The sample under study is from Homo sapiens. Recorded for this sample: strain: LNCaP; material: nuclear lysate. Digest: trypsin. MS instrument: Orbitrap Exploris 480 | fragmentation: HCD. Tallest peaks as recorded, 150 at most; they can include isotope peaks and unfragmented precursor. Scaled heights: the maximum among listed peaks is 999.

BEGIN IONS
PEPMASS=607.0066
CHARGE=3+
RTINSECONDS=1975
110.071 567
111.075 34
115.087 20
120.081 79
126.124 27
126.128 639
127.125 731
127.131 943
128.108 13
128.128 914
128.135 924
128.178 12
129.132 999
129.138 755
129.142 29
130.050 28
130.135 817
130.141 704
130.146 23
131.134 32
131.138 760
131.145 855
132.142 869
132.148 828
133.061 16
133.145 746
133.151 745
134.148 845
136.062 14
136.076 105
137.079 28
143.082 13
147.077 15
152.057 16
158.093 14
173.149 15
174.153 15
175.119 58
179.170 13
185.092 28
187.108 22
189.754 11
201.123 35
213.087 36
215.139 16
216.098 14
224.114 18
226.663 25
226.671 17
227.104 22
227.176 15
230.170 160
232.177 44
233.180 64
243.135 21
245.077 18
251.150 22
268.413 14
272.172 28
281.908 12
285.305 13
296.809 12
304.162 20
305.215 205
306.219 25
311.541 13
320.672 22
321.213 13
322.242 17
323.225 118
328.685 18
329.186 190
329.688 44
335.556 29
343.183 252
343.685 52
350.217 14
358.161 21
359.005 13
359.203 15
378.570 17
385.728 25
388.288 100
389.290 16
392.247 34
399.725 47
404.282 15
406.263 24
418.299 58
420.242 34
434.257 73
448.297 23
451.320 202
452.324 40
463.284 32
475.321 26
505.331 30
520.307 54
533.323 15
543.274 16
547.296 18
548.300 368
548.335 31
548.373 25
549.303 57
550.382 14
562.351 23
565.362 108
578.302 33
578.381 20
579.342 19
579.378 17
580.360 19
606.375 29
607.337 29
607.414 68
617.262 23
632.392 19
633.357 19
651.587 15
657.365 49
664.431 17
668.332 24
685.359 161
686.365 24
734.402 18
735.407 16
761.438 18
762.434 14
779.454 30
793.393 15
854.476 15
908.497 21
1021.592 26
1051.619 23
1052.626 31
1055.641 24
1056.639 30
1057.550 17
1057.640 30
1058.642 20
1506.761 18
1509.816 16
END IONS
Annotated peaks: y1 +K[+304.2071] = 451.32; y2 +N = 565.36; y3 +V = 664.43; y4 +D = 779.45; y5 +E = 908.50; y6 +L = 1021.59; b1 +[+304.2071]-E = 434.26; b2 +N = 548.30; b3 +H = 685.36; b3++ = 343.18; b4++ +I = 399.73; b7++ +LED = 578.30; y2-NH3 = 548.34; b3-NH3 = 668.33; a1 = 406.26; a2 = 520.31; a3 = 657.37; internal LE-CO = 215.14; internal IL = 227.18; internal LE = 243.14; internal ED = 245.08; internal HI = 251.15; internal LED = 358.16; immonium H = 110.07; tag ion = 305.22; reporter = 126.12; reporter = 126.13; reporter = 127.13; reporter = 127.13; reporter = 128.13; reporter = 128.14; reporter = 129.13; reporter = 129.14; reporter = 129.14; reporter = 130.14; reporter = 130.14; reporter = 130.15; reporter = 131.13; reporter = 131.14; reporter = 131.15; reporter = 132.14; reporter = 132.15; reporter = 133.15; reporter = 133.15; reporter = 134.15; immonium H iso1 = 111.08; tag ion iso1 = 306.22; b3++ iso1 = 343.69; y1 iso1 = 452.32; b2 iso1 = 549.30; b3 iso1 = 686.37
Potential peptides:
* [+304.2071]-ENHILEDVNK[+304.2071] - 0.99
PTMs: a TMTpro tag on the N-terminus and a TMTpro tag on K10
Elemental formula: C67[13C]14H133N17[15N]4O25
Theoretical neutral mass: 1818.0133 Da
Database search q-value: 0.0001
Specificity: one end was not made by the enzyme